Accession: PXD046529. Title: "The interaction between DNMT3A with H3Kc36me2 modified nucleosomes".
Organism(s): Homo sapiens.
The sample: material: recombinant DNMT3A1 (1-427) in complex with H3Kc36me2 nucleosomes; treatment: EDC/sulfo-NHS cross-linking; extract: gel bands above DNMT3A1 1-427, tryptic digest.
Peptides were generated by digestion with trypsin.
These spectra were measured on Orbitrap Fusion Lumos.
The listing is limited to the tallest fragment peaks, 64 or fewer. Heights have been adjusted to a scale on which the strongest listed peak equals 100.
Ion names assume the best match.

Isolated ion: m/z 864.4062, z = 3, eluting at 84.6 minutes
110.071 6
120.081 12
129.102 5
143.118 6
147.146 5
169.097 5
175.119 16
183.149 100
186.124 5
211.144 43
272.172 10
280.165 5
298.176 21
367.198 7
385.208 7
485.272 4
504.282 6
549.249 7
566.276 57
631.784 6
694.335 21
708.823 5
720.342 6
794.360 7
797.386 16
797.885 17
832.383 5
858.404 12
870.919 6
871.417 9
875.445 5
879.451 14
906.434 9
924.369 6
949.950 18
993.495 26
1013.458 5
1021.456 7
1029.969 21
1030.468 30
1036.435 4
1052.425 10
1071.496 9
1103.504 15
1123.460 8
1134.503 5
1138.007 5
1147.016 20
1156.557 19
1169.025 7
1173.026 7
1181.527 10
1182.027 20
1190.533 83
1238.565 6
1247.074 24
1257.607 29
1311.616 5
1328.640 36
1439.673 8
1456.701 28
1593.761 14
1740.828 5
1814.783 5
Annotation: {"H immonium": 110.07, "F immonium": 120.08, "K(ac) immonium": 143.12, "y1": 175.12, "a2": 183.15, "b2": 211.14, "b3-H2O": 280.17, "b3": 298.18, "b4-H2O": 367.20, "b4": 385.21, "y4-NH3": 549.25, "y4": 566.28, "y5": 694.34, "y13++": 871.42, "b17++": 1013.46, "y16-H2O++": 1021.46, "y16++": 1030.47, "y19-H2O++": 1182.03, "y20-H2O++": 1238.57}
Shortlist: {"PLSSFC(+57.02)SAFH(+15.99)QATYNK(+42.01)QPMYR": "tentative", "PLSSFC(+57.02)SAFHQATYNK(+42.01)QPM(+15.99)YR": "speculative"}